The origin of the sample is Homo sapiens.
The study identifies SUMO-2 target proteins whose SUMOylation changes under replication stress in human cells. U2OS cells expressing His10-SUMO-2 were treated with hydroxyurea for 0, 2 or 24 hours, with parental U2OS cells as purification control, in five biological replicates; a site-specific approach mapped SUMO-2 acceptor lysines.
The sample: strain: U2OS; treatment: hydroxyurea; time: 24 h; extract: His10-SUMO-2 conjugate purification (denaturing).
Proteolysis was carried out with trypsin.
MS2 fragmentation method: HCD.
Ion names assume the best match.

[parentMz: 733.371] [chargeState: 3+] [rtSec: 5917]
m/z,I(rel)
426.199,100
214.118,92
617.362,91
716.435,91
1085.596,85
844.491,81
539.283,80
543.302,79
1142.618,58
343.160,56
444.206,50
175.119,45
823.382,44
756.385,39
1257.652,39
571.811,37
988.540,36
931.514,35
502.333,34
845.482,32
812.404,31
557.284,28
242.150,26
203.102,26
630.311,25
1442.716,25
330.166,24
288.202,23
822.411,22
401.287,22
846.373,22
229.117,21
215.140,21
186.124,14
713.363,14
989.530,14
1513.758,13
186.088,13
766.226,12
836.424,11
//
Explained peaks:
y1	175.119
int GQ	186.088
a2	186.124
b2	214.118
int TL	215.140
int VE	229.117
int LQ	242.150
y2	288.202
int VET	330.166
b3	343.160
y3	401.287
b4-H2O	426.199
b4	444.206
y4	502.333
b5-H2O	539.283
y10^2+	543.302
b5	557.284
y11^2+	571.811
y5	617.362
y6	716.435
b7	756.385
y16-H2O^2+	812.404
y7	844.491
y8	931.514
y9	988.540
y10	1085.596
y11	1142.618
y12	1257.652
y14	1442.716
y15	1513.758
Possible peptides:
1. [Carbamyl]-AVETLQAGQDGPGSQVDTLLR	99%
Modifications: carbamylation on the N-terminus
Formula: C91H152N28O35
Explained intensity: 86%
Bond coverage: 18 of 20
Measured neutral mass: 2197.091 Da